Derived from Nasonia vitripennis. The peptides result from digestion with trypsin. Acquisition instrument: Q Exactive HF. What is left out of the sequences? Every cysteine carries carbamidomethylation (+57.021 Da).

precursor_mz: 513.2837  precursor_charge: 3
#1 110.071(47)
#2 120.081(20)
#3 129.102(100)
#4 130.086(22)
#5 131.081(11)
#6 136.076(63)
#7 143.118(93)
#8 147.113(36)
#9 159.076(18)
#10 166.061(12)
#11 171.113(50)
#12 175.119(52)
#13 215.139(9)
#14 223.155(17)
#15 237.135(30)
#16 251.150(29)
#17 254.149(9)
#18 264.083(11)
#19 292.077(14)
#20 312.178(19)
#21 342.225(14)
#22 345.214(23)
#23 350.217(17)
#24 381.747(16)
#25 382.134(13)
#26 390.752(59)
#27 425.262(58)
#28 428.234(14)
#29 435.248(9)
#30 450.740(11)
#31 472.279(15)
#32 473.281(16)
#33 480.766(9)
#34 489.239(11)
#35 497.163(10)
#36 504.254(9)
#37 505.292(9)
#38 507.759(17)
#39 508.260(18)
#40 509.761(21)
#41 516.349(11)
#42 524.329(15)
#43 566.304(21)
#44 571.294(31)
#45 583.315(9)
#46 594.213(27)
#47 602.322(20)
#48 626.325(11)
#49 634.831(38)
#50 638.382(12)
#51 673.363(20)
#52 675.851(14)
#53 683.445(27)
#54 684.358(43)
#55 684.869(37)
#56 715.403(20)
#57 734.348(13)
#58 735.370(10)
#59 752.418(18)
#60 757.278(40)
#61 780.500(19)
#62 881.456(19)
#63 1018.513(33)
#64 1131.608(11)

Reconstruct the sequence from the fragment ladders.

The neutral mass calculated from the precursor m/z 513.2837 and charge 3+ is 1536.829 Da.

y ladder as read from the C-terminus, with water plus a proton (19.018) as the base:
y1 175.119: +156.101 = R
y2 312.178: +137.059 = H
y3 425.262: +113.084 = L/I
y4 524.329: +99.067 = V
y5 638.382: +114.053 = N
y6 752.418: +114.036 = N
y7 881.456: +129.038 = E
y8 1018.513: +137.057 = H
y9 1131.608: +113.095 = L/I
Between the last y ion and the whole peptide (MH+): 406.23 = an open gap

Result: [406.23]LHENNVLHR, incomplete where a mass is shown. I and L are not distinguished.

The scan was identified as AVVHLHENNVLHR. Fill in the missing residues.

406.23: AVVH, 406.233 by calculation
Its calculated mass is 1536.827 Da, and the precursor gives 1536.829.

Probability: 99%
Peaks accounted for:
mz,ion
110.071,H immonium
143.118,a2
171.113,b2
175.119,y1
223.155,internal HL-CO
237.135,internal VH
251.150,internal HL
312.178,y2
350.217,internal VHL
425.262,y3
450.740,b8 2+
507.759,b9 2+
508.260,b9 2+ isotope
509.761,y8 2+
524.329,y4
566.304,y9 2+
626.325,y10-NH3 2+
634.831,y10 2+
638.382,y5
673.363,b12-H2O 2+
675.851,y11-NH3 2+
684.358,y11 2+
752.418,y6
881.456,y7
1018.513,y8
1131.608,y9